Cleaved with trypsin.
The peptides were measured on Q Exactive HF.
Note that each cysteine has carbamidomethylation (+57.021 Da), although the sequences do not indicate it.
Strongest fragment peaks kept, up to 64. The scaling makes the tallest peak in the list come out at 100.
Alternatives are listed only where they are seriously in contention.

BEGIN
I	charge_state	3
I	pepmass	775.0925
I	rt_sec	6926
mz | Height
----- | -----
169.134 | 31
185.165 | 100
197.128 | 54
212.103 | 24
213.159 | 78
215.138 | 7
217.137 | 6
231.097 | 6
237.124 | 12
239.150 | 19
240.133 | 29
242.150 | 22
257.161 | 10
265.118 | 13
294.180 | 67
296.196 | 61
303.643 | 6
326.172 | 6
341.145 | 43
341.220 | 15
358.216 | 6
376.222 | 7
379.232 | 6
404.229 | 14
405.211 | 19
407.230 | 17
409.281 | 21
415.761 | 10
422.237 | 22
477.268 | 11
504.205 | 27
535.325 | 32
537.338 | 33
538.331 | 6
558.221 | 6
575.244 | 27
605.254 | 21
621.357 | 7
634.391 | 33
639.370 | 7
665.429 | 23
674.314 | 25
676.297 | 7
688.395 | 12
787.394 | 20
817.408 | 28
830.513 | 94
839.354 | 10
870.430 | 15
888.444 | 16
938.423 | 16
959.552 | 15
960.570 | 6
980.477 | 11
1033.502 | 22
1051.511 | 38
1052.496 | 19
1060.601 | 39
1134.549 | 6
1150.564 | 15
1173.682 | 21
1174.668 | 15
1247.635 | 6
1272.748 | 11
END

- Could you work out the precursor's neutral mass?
  Applying (m/z − 1.00728) × 3 yields 2322.256 Da.

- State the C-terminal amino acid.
  Phenylalanine, written F.

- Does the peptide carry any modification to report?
  None to report.

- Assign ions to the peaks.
  185.165,a2
830.513,y7
213.159,b2
294.180,y2
296.196,internal PVV
197.128,internal PV
341.145,internal PNE
1060.601,y9
1051.511,b9
537.338,internal PVVLQ
634.391,y5
535.325,y4
169.134,internal PV-CO
817.408,b7
504.205,internal PNEY
575.244,internal PNEYA
674.314,internal PNEYAV
212.103,internal PN
665.429,internal PVVLQK
242.150,internal LQ
1033.502,b9-H2O
422.237,y3
409.281,internal PVVL
1173.682,y10
405.211,y3-NH3
959.552,y8
1150.564,b10
341.220,internal VLQ
404.229,y3-H2O
265.118,internal YT
237.124,internal YT-CO
980.477,b8
1272.748,y11
477.268,b4
257.161,internal QK
415.761,y7 2+
215.138,internal LT
376.222,b3
231.097,internal TE
326.172,internal EPV
358.216,b3-H2O

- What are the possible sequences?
  IVYTPNEYAVLTEPVVLQKF
How sure: 99%

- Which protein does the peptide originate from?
  DNA-directed RNA polymerase subunit beta (rpoB, Q8DS46), residues 334 to 353.

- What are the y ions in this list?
  y2, y3, y4, y5, y7, y8, y9, y10 and y11.